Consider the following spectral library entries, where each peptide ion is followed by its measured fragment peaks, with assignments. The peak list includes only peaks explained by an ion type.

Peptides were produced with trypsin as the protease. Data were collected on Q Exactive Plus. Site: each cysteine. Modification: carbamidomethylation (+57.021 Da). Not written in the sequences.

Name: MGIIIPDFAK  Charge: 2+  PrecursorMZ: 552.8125
84.081:8 immonium K-17
86.097:100 immonium L/I
104.053:20 immonium M
120.080:65 immonium F
129.102:8 y1-18
130.085:3 y1-17
143.117:3 internal-GI-28
147.112:7 y1
171.112:7 internal-GI
189.069:19 b2
199.180:17 internal-II-28
201.122:7 y2-17
213.086:7 internal-PD
227.174:10 internal-II
274.157:4 a3
284.138:4 b3-18
284.196:3 internal-GII
302.152:25 b3
360.154:8 internal-PDF
365.218:10 y3
431.190:9 internal-PDFA
559.282:2 y5-18
577.295:56 y5
803.463:15 y7
973.562:3 y9
ID confidence: 90%

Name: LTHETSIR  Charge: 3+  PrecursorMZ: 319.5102
74.061:3 immonium T
84.045:13 immonium E-18
86.097:100 immonium L/I
102.055:5 immonium E
110.072:27 immonium H
175.118:21 y1
211.118:6 internal-TH-28
239.114:34 internal-TH
288.201:4 y2
368.155:5 internal-THE
371.696:14 y6^2+
375.237:11 y3
422.219:7 y7^2+
476.280:19 y4
605.324:53 y5
ID confidence: 99%